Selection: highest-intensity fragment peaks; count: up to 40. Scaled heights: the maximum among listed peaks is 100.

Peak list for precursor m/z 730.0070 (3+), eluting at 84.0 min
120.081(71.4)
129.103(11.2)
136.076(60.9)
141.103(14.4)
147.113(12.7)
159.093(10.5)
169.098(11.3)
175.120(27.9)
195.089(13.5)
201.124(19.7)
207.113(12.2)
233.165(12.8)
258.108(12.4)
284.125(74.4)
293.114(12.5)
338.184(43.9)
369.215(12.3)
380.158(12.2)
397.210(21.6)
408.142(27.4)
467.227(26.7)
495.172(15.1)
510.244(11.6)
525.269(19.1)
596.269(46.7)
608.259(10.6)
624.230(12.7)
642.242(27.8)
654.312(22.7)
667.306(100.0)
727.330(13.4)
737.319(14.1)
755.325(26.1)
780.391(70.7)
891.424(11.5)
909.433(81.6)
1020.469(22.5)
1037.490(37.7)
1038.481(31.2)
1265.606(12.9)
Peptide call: FSYEDIPADLQELAEEYR
Est. probability: 0.99
Modifications: none | Theoretical neutral mass: 2187.0008 Da | Precursor error: -0.7 ppm | Cleavages seen: 11 of 17 | Measured neutral mass: 2186.999 Da | Residues the ladder does not order: F1-D5, P7-A8, D9-L10
Marked peaks: 120.081 -> immonium F | 136.076 -> immonium Y | 141.103 -> int PA-CO | 169.098 -> int PA | 175.120 -> y1 | 207.113 -> a2 | 258.108 -> int QE | 284.125 -> int PAD | 293.114 -> int YE | 338.184 -> y2 | 380.158 -> b3-H2O | 397.210 -> int DIPA | 408.142 -> int YED | 467.227 -> y3 | 495.172 -> int SYED | 510.244 -> y8-H2O^2+ | 525.269 -> int PADLQ | 596.269 -> y4 | 624.230 -> b5-H2O | 642.242 -> b5 | 654.312 -> int PADLQE | 667.306 -> y5 | 727.330 -> a6 | 737.319 -> b6-H2O | 755.325 -> b6 | 780.391 -> y6 | 891.424 -> y7-H2O | 909.433 -> y7 | 1020.469 -> y8-NH3 | 1037.490 -> y8 | 1265.606 -> y10

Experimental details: The proteins underwent trypsin digestion. The data were collected using HCD fragmentation.